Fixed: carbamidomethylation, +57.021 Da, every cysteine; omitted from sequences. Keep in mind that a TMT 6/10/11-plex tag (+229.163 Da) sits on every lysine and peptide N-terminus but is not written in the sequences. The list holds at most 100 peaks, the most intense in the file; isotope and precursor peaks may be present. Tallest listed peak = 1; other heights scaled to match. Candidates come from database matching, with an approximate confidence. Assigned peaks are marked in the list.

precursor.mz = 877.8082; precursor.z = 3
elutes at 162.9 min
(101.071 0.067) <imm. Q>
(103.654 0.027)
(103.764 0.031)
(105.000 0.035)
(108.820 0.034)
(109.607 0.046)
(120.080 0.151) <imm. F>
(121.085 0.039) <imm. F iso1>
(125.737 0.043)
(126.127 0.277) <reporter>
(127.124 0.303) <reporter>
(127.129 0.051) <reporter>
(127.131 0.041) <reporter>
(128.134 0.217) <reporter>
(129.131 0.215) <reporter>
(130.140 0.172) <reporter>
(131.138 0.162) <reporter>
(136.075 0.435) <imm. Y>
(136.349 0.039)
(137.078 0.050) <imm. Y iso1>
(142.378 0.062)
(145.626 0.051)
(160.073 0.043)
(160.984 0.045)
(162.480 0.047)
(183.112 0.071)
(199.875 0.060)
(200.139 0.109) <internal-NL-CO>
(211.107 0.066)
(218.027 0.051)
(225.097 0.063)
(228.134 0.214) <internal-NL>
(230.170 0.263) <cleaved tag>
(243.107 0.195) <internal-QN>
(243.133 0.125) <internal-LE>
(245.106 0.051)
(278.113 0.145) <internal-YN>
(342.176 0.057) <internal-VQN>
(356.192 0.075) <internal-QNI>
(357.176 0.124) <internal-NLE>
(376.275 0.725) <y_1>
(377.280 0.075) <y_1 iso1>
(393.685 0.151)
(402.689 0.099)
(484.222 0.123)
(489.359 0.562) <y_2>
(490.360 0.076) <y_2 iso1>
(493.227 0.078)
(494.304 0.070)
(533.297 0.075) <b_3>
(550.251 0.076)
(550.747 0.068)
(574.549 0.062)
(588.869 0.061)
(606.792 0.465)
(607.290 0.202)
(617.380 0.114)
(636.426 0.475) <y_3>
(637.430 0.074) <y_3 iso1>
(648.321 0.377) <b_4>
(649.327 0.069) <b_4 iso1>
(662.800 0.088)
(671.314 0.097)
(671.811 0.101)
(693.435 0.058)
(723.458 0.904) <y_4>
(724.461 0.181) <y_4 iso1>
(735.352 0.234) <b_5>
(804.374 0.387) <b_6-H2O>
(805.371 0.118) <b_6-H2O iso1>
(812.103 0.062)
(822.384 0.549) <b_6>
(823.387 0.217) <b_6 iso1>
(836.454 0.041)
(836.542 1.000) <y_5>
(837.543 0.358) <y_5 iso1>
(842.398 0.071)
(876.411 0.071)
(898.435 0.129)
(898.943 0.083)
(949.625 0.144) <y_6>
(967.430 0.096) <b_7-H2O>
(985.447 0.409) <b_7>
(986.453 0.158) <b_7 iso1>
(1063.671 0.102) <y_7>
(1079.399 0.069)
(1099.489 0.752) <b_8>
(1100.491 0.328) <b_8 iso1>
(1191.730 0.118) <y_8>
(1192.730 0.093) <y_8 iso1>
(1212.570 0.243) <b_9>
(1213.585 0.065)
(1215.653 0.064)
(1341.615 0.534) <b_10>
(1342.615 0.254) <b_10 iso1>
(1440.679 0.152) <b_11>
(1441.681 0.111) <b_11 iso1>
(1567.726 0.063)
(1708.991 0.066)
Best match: TMADSSYNLEVQNILSFLK
Conf.: confident, 99%
Next best: none
Mods: only the fixed ones | Elemental formula: C112[13C]8H193N25[15N]2O36S | Calculated monoisotopic mass: 2630.4031 Da | Mass error: -0.1 ppm | Bond coverage: 16 of 18 | Species: Felis catus | Order not shown by the fragments: T1-A3

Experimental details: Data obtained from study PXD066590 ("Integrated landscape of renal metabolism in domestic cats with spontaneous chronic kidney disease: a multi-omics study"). Source species: Felis catus. Sample conditions: material: kidney cortex. Protease for the digest: trypsin. Instrument of acquisition: Orbitrap Fusion Lumos.